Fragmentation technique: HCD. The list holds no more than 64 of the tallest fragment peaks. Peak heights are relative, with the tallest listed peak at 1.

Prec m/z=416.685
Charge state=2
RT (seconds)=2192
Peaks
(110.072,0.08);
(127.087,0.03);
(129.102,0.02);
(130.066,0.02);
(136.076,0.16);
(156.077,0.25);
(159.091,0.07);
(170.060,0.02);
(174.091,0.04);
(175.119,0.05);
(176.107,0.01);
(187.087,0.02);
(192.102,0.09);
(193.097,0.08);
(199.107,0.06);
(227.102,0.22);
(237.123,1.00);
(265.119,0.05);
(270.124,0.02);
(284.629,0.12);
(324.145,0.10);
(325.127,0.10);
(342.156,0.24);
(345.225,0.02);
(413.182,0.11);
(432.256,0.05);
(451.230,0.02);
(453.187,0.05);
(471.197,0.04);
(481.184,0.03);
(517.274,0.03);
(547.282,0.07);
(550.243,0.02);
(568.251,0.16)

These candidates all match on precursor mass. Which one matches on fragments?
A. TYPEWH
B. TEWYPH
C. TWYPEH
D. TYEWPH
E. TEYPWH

The answer is A.

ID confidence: 90%
Ions assigned: {"156.08": "y1", "342.16": "y2", "471.20": "y3", "568.25": "y4", "284.63": "y4++", "265.12": "b2", "324.15": "y2-H2O", "453.19": "y3-H2O", "550.24": "y4-H2O", "237.12": "a2", "199.11": "int. PE-CO", "227.10": "int. PE", "413.18": "int. PEW", "110.07": "imm. H", "136.08": "imm. Y", "159.09": "imm. W"}